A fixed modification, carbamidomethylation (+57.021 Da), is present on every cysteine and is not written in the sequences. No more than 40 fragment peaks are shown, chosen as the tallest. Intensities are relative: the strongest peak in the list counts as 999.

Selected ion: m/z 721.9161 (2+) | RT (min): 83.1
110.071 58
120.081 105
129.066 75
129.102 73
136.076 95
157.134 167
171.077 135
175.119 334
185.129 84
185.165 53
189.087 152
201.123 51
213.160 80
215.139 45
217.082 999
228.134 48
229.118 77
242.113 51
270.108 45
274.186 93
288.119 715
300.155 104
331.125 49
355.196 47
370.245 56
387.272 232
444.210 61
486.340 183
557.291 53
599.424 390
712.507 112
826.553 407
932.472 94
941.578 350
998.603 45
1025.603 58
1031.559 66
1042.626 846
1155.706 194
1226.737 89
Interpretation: TDALTDNILVLVR
Match confidence: near certain
Modifications: none
Elemental formula: C63H111N17O21
Calculated mass: 1441.8140 Da
Error: +2.5 ppm
Matched intensity: 85%
Cleavages seen: 11 of 12
Precursor neutral mass: 1441.818 Da
Labelled peaks: 217.082: b2; 1042.626: y9; 288.119: b3; 826.553: y7; 599.424: y5; 941.578: y8; 175.119: y1; 387.272: y3; 1155.706: y10; 486.340: y4; 157.134: internal-AL-CO; 189.087: a2; 712.507: y6; 300.155: internal-DAL; 274.186: y2; 1226.737: y11; 185.129: internal-AL; 213.160: internal-LV; 444.210: internal-LTDN; 1025.603: y9-NH3; 370.245: y3-NH3; 185.165: internal-LV-CO; 331.125: internal-TDN; 228.134: internal-NI; 215.139: internal-LT; 270.108: b3-H2O

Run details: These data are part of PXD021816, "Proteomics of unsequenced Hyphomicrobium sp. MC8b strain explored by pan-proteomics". This one is from Hyphomicrobium sp. MC8b. Protease for the digest: trypsin. These spectra were measured on Q Exactive HF.